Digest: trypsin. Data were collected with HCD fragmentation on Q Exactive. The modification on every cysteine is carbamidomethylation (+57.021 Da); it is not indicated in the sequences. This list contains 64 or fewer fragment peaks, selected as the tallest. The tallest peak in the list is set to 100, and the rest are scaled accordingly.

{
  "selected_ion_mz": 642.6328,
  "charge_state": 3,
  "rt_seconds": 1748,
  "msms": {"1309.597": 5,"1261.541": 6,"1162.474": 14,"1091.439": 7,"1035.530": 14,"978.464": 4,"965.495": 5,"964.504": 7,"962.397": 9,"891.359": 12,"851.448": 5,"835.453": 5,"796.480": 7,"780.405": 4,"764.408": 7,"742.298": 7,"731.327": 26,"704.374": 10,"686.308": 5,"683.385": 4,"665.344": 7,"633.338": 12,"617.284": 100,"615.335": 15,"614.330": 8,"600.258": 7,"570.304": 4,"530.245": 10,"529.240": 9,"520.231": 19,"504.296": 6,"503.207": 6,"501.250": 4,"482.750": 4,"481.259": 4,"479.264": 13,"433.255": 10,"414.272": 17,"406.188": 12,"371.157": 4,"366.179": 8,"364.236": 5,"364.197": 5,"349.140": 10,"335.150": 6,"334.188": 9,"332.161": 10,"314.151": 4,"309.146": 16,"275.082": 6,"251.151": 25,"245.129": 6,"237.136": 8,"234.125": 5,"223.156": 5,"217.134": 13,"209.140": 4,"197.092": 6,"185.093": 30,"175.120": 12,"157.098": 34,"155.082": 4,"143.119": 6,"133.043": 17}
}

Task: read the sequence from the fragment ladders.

The neutral mass is 1924.877 Da for the 3+ precursor at m/z 642.6328.

Beginning at water plus a proton (19.018), read the y ions from the C-terminus:
y1 175.120: +156.102 = R
y2 335.150: +160.030 = C(+57.02)
y3 406.188: +71.038 = A
y4 520.231: +114.043 = N
y5 617.284: +97.053 = P
y6 731.327: +114.043 = N
y7 891.359: +160.032 = C(+57.02)
y8 962.397: +71.038 = A
y9 1091.439: +129.042 = E
y10 1162.474: +71.035 = A
y11 1261.541: +99.067 = V
MH+ - last y ion: 664.34 = residues left unassigned

b ladder (N-terminus first), start = proton (1.007):
b2 185.093: +184.086 = tentatively P + S, order unknown
b3 332.161: +147.068 = F
b? 665.344: +333.183 = residues left unassigned
b? 764.408: +99.064 = V
b? 835.453: +71.045 = A
b? 1035.530: +200.077 = tentatively A + E, order unknown
b? 1309.597: +274.067 = tentatively C(+57.02) + N, order unknown

From these steps alone: {184.086}F{333.183}VAEACNPNACR.

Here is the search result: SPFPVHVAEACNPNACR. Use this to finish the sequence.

- SP: calculated 184.085, observed 184.086
- PVH: calculated 333.180, observed 333.183
Calculated mass 1924.867 Da; observed 1924.877 Da.

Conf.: 99%
Peak assignments: 175.120 y1 | 335.150 y2 | 406.188 y3 | 520.231 y4 | 617.284 y5 | 309.146 y5^2 | 731.327 y6 | 891.359 y7 | 962.397 y8 | 1091.439 y9 | 1162.474 y10 | 1261.541 y11 | 185.093 b2 | 332.161 b3 | 665.344 b6 | 764.408 b7 | 835.453 b8 | 482.750 b9^2 | 1035.530 b10 | 1309.597 b12 | 503.207 y4-NH3 | 600.258 y5-NH3 | 314.151 b3-H2O | 157.098 a2 | 209.140 int. VH-CO | 217.134 int. PF-CO | 237.136 int. VH | 245.129 int. PF | 275.082 int. CN | 334.188 int. PVH | 433.255 int. PVHV | 481.259 int. FPVH | 504.296 int. PVHVA | 633.338 int. PVHVAE | 133.043 C(cam) immonium